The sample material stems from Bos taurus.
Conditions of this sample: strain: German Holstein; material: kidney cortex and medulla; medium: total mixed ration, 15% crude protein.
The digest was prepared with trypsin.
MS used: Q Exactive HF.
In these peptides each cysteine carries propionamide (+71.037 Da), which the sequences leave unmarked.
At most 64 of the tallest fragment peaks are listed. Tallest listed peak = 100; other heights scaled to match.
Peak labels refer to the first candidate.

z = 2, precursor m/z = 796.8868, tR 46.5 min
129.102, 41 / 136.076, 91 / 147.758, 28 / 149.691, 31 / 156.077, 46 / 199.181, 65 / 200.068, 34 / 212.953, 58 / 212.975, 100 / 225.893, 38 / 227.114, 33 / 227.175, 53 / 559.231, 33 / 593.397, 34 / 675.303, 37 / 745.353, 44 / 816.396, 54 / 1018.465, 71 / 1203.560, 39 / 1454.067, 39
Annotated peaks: 156.077 = y1 +H, 227.114 = y2 +A, 745.353 = y6, 816.396 = y7 +A, 1018.465 = y9 +DS, 1203.560 = y11 +GQ, 227.175 = b2 +LL, 675.303 = y12-NH3^2, 199.181 = a2, 136.076 = Imm-Y
Interpretation: LLYGQDSAYQNIAH (confidence 0.99)
Mods: none; Molecular formula: C71H105N19O23; Cleavages seen: 7 of 13; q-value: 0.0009; Species: Bos taurus; Cleavage: one end was not made by the enzyme